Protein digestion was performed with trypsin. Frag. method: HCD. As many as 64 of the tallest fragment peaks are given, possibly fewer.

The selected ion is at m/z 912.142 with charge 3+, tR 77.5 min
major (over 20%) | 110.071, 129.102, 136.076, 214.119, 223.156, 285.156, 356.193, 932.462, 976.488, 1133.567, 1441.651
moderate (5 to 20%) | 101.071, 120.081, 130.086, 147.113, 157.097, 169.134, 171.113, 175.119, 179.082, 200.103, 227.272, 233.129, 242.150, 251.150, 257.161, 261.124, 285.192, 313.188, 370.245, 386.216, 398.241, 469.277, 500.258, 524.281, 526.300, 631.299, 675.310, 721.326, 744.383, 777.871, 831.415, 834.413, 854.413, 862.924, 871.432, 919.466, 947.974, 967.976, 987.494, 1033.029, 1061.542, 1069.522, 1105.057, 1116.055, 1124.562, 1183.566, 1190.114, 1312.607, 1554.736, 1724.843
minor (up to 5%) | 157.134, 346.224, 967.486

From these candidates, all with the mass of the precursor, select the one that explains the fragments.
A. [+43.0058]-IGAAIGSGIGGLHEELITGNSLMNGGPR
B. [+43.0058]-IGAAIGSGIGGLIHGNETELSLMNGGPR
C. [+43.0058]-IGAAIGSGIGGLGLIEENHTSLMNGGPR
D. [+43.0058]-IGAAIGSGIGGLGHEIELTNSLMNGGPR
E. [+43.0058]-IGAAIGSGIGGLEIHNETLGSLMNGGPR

C, peptide [+43.0058]-IGAAIGSGIGGLGLIEENHTSLMNGGPR.

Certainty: probable, 90%
Annotated peaks: y1 +R 175.119, y4 +GGP 386.216, y5 +N 500.258, y6 +M 631.299, y7 +L 744.383, y8 +S 831.415, y9 +T 932.462, y10 +H 1069.522, y11 +N 1183.566, y12 +E 1312.607, y13 +E 1441.651, y13++ 721.326, y14 +I 1554.736, y14++ 777.871, y15++ +L 834.413, y16 +G 1724.843, y16++ 862.924, y17++ +L 919.466, y18++ +G 947.974, y19++ +G 976.488, y20++ +I 1033.029, y21++ +G 1061.542, y22++ +S 1105.057, y23++ +G 1133.567, y24++ +I 1190.114, b1 +[+43.0058]-I 157.097, b2 +G 214.119, b3 +A 285.156, b4 +A 356.193, b5 +I 469.277, b6 +G 526.300, y16-NH3++ 854.413, y19-H2O++ 967.486, y19-NH3++ 967.976, y23-H2O++ 1124.562, b21-NH3++ 987.494, a1 129.102, a3 257.161, int(IG) 171.113, int(GAA) 200.103, int(AIG) 242.150, int(GAAI) 313.188, immonium H 110.071